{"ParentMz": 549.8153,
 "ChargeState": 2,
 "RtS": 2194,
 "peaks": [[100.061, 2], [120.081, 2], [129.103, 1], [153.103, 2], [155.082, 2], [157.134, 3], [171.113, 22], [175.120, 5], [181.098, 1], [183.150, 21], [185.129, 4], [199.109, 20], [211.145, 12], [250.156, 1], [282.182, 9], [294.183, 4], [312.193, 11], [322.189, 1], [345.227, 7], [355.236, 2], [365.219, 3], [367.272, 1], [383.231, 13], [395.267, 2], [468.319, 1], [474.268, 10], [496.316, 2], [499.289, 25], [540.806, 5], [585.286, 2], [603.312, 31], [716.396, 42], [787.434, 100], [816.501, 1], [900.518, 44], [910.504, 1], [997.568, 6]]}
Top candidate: TPIAIEEGLR
Conf.: firm
PTMs: none | Chemical formula: C48H83N13O16 | Calculated monoisotopic mass: 1097.6081 Da | Mass error: +7.3 ppm | Intensity explained: 96% | Bond coverage: 8 of 9 | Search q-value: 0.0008 | Specificity: one end was not made by the enzyme
Ion assignments: int. IA-CO at 157.13, a2+ at 171.11, y1+ at 175.12, b2-H2O+ at 181.10, int. PI-CO at 183.15, int. IA at 185.13, b2+ at 199.11, int. PI at 211.15, int. PIA at 282.18, b3-H2O+ at 294.18, b3+ at 312.19, y3+ at 345.23, a4+ at 355.24, b4-H2O+ at 365.22, b4+ at 383.23, int. PIAI at 395.27, a5+ at 468.32, y4+ at 474.27, b5+ at 496.32, y9++ at 499.29, parent-H2O++ at 540.81, y5+ at 603.31, y6+ at 716.40, y7+ at 787.43, y8+ at 900.52, y9+ at 997.57

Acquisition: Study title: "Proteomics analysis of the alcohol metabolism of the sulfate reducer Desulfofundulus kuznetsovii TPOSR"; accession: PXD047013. The origin of the sample is Desulfofundulus sp. TPOSR. Recorded for this sample: strain: TPOSR (DSM 110707); genome: GCF_011393055.1; material: cells; treatment: lactate (20 mM) as electron donor; time: mid-exponential phase. Proteins were cut into peptides with trypsin. The measurements used Orbitrap Exploris 480 as the mass spectrometer and HCD for fragmentation.